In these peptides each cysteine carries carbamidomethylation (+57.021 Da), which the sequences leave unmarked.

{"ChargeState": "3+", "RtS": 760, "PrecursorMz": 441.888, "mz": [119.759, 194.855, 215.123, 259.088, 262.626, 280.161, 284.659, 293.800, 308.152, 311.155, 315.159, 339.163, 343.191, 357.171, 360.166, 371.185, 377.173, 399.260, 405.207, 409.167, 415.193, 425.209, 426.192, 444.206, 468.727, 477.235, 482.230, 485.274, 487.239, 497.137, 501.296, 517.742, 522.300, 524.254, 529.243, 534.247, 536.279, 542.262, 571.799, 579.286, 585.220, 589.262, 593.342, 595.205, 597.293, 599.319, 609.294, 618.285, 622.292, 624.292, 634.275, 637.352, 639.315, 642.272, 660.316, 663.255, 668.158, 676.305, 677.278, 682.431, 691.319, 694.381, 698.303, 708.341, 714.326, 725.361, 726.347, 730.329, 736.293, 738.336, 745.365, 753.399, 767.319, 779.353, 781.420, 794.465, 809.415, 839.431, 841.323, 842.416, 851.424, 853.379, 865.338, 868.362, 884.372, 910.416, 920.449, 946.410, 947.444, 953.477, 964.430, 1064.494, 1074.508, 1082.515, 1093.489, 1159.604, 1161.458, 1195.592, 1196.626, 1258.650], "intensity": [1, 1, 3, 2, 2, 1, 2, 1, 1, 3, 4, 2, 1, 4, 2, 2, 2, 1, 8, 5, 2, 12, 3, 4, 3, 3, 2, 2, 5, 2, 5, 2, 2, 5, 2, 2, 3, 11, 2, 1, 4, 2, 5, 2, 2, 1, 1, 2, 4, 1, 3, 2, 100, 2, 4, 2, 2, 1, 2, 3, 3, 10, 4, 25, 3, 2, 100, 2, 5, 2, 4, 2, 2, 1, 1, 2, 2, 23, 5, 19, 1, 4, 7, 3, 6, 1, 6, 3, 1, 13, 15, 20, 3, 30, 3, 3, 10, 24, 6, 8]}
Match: GALENISPHTER [secure]
Modified residues: none
Chemical formula: C55H90N18O20
Calculated monoisotopic mass: 1322.6579 Da
Matched intensity: 60%
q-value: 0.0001
Neutral mass: 1322.642 Da
Order not fixed by the main ion series: G1-A2, T10-R12
Assignments:
| m/z | ion |
|---|---|
| 262.626 | y4-18^2 |
| 311.155 | y5-18^2 |
| 339.163 | internal LEN-18 |
| 357.171 | internal LEN |
| 371.185 | b4 |
| 405.207 | y3 |
| 444.206 | internal ENIS |
| 468.727 | y8-17^2 |
| 477.235 | y8^2 |
| 524.254 | y4-18 |
| 542.262 | y4 |
| 622.292 | y5-17 |
| 639.315 | y5 |
| 708.341 | y6-18 |
| 726.347 | y6 |
| 839.431 | y7 |
| 953.477 | y8 |
| 1064.494 | y9-18 |
| 1082.515 | y9 |
| 1195.592 | y10 |

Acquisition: Taxonomy: Periconia digitata. Recorded for this sample: strain: Y3 (CNCM I-4278); material: mycelium. The enzyme used for digestion was trypsin. Note that the instrument was timsTOF Pro.